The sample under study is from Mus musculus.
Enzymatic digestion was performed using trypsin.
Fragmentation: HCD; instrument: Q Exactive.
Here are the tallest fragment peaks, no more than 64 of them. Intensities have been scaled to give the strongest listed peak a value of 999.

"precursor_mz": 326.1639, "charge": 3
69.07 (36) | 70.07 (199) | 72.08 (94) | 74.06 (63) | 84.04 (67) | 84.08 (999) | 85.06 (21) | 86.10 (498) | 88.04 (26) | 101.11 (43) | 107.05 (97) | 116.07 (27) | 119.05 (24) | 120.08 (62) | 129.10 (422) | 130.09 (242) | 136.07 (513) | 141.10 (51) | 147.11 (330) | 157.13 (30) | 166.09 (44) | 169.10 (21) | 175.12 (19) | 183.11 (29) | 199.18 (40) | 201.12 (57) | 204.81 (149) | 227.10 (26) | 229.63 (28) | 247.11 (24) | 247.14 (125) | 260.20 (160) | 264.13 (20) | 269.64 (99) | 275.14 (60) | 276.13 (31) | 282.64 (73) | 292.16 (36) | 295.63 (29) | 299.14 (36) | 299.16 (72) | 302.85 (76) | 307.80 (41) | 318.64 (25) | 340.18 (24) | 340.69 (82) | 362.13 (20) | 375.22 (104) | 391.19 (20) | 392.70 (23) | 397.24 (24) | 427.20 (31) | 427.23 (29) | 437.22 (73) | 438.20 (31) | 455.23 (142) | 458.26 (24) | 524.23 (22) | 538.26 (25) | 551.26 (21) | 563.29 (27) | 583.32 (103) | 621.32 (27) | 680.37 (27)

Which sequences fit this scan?
- KYYM[+15.9949]DLK: 98%

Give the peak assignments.
147.11 (y1+) | 74.06 (y1++) | 260.20 (y2+) | 375.22 (y3+) | 292.16 (b2+) | 455.23 (b3+) | 129.10 (y1-H2O+) | 130.09 (y1-NH3+) | 458.26 (y4-CH4SO+) | 621.32 (y5-CH4SO+) | 275.14 (b2-NH3+) | 437.22 (b3-H2O+) | 438.20 (b3-NH3+) | 538.26 (b4-CH4SO+) | 101.11 (a1+) | 427.23 (a3+) | 84.08 (immonium K-NH3) | 86.10 (immonium L/I) | 88.04 (immonium D) | 136.07 (immonium Y)

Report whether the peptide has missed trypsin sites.
The sequence shows 1: after K1.

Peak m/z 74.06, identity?
The m/z 74.06 peak is y1++, meaning the last residue (K), charge 2+.

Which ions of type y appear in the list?
y1, y2 and y3.